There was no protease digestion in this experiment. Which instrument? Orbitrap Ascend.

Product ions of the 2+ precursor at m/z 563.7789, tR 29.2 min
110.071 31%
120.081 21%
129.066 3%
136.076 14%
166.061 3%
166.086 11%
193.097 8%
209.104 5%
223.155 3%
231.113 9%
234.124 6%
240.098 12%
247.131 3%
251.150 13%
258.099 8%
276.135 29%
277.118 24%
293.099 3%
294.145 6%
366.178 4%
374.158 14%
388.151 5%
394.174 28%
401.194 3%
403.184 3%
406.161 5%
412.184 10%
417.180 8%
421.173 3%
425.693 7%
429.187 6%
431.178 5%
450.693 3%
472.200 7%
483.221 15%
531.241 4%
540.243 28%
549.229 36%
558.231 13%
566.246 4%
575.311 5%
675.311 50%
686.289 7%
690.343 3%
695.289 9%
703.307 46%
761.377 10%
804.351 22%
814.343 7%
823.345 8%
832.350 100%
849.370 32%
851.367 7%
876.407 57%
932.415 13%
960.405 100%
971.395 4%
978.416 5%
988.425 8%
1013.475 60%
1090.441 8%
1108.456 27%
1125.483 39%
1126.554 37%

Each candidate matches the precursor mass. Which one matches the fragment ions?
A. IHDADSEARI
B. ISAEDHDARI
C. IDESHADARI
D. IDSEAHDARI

The answer is A. How many b and y ions does each candidate match? 7 for A, 1 for B, 1 for C and 1 for D.

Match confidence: very high, 99%
Fragment annotation: H immonium at 110.071, a2 at 223.155, b2 at 251.150, b3 at 366.178, y5 at 575.311, y6 at 690.343, y7 at 761.377, y8 at 876.407, y9 at 1013.475, precursor at 1126.554
Likely interfering peptide: HHHAGYEQF, charge 2, m/z 563.25; its peaks: y1 at 166.086, y2 at 294.145, b3 at 412.184, b4 at 483.221, b5 at 540.243, b6 at 703.307, b7 at 832.350, y7 at 851.367, b8 at 960.405, y8 at 988.425